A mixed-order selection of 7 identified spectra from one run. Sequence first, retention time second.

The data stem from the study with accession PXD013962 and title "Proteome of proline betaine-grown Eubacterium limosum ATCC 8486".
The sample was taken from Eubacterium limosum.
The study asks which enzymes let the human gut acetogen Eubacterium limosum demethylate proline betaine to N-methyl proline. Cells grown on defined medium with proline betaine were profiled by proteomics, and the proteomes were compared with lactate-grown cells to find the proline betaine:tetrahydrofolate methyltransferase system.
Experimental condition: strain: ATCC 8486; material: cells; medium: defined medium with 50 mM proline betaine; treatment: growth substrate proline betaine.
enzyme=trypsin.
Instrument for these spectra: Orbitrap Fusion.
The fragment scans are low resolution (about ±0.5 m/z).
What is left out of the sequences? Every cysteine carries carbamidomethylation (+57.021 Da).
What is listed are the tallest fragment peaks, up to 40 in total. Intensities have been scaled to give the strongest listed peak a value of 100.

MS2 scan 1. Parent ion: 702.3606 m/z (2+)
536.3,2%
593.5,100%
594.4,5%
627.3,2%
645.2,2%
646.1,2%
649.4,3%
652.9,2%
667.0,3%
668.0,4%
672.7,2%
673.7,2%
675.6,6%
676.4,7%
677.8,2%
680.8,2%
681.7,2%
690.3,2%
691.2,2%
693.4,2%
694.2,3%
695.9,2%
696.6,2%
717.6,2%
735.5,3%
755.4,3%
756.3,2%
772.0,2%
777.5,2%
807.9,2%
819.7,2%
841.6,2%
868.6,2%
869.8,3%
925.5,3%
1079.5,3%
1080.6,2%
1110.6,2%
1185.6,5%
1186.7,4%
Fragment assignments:
755.4: y5
1185.6: y9
593.5: y9++
667.0: y10++ +F
649.4: b6
693.4: precursor-H2O++
1186.7: y9 isotope
Ranked matches:
#1 AFPGYIQFWFK (99%)
Retention time: 38.5 min

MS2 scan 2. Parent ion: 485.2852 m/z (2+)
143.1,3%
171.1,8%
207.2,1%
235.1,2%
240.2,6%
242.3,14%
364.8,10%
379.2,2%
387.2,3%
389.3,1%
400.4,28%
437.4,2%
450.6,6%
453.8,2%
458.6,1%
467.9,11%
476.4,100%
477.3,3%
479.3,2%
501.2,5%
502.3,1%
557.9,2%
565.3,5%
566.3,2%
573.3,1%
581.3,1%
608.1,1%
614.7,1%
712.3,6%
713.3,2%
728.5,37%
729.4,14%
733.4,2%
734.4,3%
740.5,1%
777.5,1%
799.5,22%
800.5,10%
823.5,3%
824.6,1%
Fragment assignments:
728.5: y6
364.8: y6++
799.5: y7 +A
400.4: y7++
171.1: b2 +GI
242.3: b3 +A
823.5: b8
143.1: a2
476.4: precursor-H2O++
729.4: y6 isotope
800.5: y7 isotope
824.6: b8 isotope
Ranked matches:
#1 GIAPELIEK (98%)
Retention time: 24.7 min

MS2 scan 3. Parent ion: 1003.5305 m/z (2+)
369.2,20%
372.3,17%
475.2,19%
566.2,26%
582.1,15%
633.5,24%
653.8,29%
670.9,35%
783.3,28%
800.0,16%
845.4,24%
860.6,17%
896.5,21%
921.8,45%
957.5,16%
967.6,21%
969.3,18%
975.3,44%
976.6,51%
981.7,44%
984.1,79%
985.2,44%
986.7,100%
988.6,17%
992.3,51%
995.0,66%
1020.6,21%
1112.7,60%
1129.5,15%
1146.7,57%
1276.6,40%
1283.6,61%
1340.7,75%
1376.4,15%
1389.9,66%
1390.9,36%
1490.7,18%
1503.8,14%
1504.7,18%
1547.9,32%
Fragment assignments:
986.7: y10
1146.7: y11 +C
1283.6: y12 +H
1340.7: y13 +G
670.9: y13++
1503.8: y14 +Y
860.6: b7
1020.6: b8 +C
1276.6: b11 +GQA
1389.9: b12 +L
1490.7: b13 +T
1547.9: b14 +G
1129.5: y11-NH3
633.5: y12-H2O++
800.0: y15-H2O++
372.3: b3-H2O
995.0: precursor-H2O++
1390.9: b12 isotope
Ranked matches:
#1 IYLLYGHCGQALTGIQAK (99%)
Retention time: 29.0 min

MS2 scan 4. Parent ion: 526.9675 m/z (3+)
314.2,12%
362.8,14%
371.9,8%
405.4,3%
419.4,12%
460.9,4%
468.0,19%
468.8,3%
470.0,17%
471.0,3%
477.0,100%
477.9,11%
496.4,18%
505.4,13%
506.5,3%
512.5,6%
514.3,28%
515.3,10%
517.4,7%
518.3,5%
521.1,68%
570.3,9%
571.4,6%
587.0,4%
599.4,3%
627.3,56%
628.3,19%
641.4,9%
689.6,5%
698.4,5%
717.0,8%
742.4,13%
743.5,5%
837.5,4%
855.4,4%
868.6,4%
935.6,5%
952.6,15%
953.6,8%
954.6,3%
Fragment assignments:
570.3: y4
641.4: y5 +A
742.4: y6 +T
371.9: y6++
855.4: y7 +L
952.6: y8 +P
477.0: y8++
514.3: b4
627.3: b5 +L
314.2: b5++
837.5: b7 +PL
470.0: b8++ +T
505.4: b9++ +A
587.0: b10++ +Y
717.0: b12++ +FL
468.0: y8-H2O++
460.9: b8-H2O++
599.4: a5
362.8: b6++ or y6-H2O++
419.4: b7++ or y7-H2O++
496.4: b9-H2O++ or b4-H2O
521.1: precursor-H2O+++
515.3: b4 isotope
628.3: b5 isotope
743.5: y6 isotope
953.6: y8 isotope
Ranked matches:
#1 REDILPLTAYFLK (99%)
Retention time: 35.4 min

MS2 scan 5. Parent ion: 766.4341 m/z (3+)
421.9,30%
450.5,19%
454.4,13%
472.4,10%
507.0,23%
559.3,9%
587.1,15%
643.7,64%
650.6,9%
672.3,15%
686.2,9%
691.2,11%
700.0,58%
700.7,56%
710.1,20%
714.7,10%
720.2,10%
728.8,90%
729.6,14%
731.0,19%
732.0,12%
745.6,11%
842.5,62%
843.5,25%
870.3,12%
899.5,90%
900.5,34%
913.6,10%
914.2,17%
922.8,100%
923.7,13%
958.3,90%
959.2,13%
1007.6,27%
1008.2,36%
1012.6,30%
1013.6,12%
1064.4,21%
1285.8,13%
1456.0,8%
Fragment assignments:
472.4: y4
559.3: y5 +S
745.6: y7 +DA
842.5: y8 +P
421.9: y8++
899.5: y9 +G
450.5: y9++
1012.6: y10 +I
507.0: y10++
922.8: y18++
958.3: y19++ +A
1007.6: y20++ +V
672.3: y20+++
1064.4: y21++ +L
710.1: y21+++
454.4: b5
587.1: b12++
1285.8: b13 +L
643.7: b13++
700.0: b14++ +I
1456.0: b15 +G
728.8: b15++
870.3: b18++ +PDA
691.2: b14-H2O++
913.6: b19++ or y18-H2O++
843.5: y8 isotope
900.5: y9 isotope
1013.6: y10 isotope
Ranked matches:
#1 GILVAPTVHGNLLIGPDASPVEK (99%)
Retention time: 31.0 min

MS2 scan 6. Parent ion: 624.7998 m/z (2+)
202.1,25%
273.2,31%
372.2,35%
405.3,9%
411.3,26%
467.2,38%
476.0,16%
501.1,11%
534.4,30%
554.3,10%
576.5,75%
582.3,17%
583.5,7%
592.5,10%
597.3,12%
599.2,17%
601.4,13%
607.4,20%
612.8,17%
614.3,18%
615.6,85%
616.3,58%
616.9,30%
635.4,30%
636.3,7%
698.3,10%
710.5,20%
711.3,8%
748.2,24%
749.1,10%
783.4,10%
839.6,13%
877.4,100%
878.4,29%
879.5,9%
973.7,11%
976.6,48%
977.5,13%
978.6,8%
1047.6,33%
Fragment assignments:
405.3: y3 +EEK
534.4: y4 +E
635.4: y5 +T
877.4: y7 +EI
976.6: y8 +V
1047.6: y9 +A
202.1: b2 +NS
273.2: b3 +A
372.2: b4 +V
501.1: b5 +E
614.3: b6 +I
597.3: b6-NH3
698.3: b7-NH3
615.6: precursor-H2O++
636.3: y5 isotope
878.4: y7 isotope
977.5: y8 isotope
Ranked matches:
#1 NSAVEITEEEK (99%)
Retention time: 20.4 min

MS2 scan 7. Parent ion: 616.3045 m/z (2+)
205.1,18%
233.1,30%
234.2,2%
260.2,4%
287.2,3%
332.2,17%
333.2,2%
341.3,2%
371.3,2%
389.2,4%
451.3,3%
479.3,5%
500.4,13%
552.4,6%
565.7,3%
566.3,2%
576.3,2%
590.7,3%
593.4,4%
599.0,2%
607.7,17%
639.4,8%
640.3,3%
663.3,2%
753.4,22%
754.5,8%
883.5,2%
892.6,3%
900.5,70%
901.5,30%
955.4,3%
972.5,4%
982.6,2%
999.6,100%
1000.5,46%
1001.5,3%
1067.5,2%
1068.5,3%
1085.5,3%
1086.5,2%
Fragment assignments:
260.2: y2 +LK
389.2: y3 +E
552.4: y4 +Y
639.4: y5 +S
753.4: y6 +N
900.5: y7 +F
999.6: y8 +V
500.4: y8++
233.1: b2 +TM
332.2: b3 +V
479.3: b4 +F
593.4: b5 +N
972.5: b8 +SYE
1085.5: b9 +L
371.3: y3-H2O
883.5: y7-NH3
982.6: y8-NH3
576.3: b5-NH3
663.3: b6-NH3
955.4: b8-NH3
1067.5: b9-H2O
1068.5: b9-NH3
205.1: a2
451.3: a4
607.7: precursor-H2O++
640.3: y5 isotope
754.5: y6 isotope
901.5: y7 isotope
1000.5: y8 isotope
1086.5: b9 isotope
Ranked matches:
#1 TMVFNSYELK (99%)
Retention time: 28.0 min